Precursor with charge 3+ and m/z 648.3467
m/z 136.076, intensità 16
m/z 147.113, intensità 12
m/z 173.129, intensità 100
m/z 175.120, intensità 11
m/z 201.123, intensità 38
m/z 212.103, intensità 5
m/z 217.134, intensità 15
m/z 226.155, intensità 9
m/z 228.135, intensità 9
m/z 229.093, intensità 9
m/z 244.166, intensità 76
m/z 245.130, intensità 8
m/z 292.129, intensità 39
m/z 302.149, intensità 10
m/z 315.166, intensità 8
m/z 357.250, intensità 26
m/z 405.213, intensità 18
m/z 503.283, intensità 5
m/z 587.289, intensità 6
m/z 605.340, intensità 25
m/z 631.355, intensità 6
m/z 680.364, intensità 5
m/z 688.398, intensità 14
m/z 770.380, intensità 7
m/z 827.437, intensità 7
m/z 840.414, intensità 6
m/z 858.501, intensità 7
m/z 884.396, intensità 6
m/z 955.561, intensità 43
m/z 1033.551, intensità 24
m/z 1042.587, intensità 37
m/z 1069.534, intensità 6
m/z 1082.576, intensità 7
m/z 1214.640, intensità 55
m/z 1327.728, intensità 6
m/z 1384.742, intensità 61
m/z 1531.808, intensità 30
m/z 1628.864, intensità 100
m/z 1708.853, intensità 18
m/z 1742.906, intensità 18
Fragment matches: 147.113 -> y(1) +K, 503.283 -> y(4) +ENL, 688.398 -> y(6) +GK, 858.501 -> y(8) +GL, 955.561 -> y(9) +P, 1042.587 -> y(10) +S, 1214.640 -> y(12) +GD, 1327.728 -> y(13) +L, 1384.742 -> y(14) +G, 1531.808 -> y(15) +F, 1628.864 -> y(16) +P, 1742.906 -> y(17) +N, 201.123 -> b(2) +SI, 315.166 -> b(3) +N, 173.129 -> a(2), 212.103 -> NP internal, 217.134 -> PF-CO internal, 228.135 -> IN internal, 245.130 -> PF internal, 302.149 -> PFG internal
Match: SINPFGLGDSPGLGKENLK
Confidence in the match: 99%
Mods: none
Theoretical neutral mass: 1942.0160 Da
Mass error: +1.2 ppm
Explained intensity: 64%
Cleavages seen: 12 of 18
Protein match: Zinc finger ZPR1-type domain-containing protein (NEMVEDRAFT_v1g186301, A7S6J5)
Protein positions: 350-368
Organism: Nematostella vectensis
Neutral mass: 1942.018 Da
Stretches of unproven order: S1-I2, G8-D9, G12-L13, G14-K15, E16-L18

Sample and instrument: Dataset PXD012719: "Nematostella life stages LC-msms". The sample originates from Nematostella vectensis. Digest: trypsin. Spectra were acquired on Q Exactive. Charge deconvolution was applied to those fragments whose charge was readable.